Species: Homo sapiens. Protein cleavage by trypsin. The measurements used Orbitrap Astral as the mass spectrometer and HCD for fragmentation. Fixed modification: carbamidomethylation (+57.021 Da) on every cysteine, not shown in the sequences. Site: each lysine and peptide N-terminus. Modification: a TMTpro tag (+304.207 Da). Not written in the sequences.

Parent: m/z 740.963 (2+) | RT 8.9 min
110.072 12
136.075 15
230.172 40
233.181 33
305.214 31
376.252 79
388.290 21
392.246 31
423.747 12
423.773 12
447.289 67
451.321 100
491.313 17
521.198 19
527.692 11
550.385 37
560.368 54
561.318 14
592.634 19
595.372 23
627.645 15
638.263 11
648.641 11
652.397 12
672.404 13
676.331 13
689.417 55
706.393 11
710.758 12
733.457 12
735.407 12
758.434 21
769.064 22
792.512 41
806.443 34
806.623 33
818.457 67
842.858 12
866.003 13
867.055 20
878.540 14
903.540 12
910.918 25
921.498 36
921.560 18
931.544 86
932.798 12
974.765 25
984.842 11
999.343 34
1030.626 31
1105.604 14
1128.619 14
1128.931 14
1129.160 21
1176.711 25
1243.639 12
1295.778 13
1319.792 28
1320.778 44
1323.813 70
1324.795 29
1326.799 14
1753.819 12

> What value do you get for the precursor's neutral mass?
Multiplying (m/z − 1.00728) by 2 gives a neutral mass of 1479.911 Da.

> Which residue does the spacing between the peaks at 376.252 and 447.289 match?
The separation is 71.037, consistent with alanine (A) at residue mass 71.037.

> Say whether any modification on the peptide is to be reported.
No.

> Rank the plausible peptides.
AALEELVK - 99%

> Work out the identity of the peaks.
y1 451.321; y2 550.385; y4 792.512; y5 921.560; b1 376.252; b2 447.289; b3 560.368; b4 689.417; b5 818.457; b6 931.544; y5-H2O 903.540; whole tag 305.214

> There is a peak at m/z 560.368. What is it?
For m/z 560.368, the assignment is b3: the first 3 residues (AAL), charge 1+.

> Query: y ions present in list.
y1, y2, y4 and y5.